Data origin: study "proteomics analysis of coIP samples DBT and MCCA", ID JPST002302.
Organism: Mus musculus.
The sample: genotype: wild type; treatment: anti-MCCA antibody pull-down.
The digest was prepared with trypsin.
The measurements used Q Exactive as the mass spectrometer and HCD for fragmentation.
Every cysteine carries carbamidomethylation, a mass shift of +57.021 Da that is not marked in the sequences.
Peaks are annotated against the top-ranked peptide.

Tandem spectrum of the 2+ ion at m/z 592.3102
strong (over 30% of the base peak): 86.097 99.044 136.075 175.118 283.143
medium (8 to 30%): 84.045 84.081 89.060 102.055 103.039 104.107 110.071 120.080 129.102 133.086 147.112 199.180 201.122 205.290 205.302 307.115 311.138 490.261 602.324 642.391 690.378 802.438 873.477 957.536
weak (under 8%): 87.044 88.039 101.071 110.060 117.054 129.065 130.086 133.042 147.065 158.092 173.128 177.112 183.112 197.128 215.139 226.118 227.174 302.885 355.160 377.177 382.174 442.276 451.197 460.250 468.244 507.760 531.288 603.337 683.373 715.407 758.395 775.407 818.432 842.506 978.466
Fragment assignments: 175.12 y1, 460.25 y4, 531.29 y5, 602.32 y6, 715.41 y7, 802.44 y8, 873.48 y9, 311.14 b2, 382.17 b3, 158.09 y1-NH3, 451.20 b4-H2O, 283.14 a2, 173.13 internal SI-CO, 183.11 internal SI-H2O, 201.12 internal SI, 86.10 imm. L/I, 88.04 imm. D, 120.08 imm. F, 136.08 imm. Y
Top candidate: YFASIAAIGDR
P(correct): 99%
Molecular formula: C54H82N14O16
Precursor error: +2.1 ppm
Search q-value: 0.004
Protein's organism: Mus musculus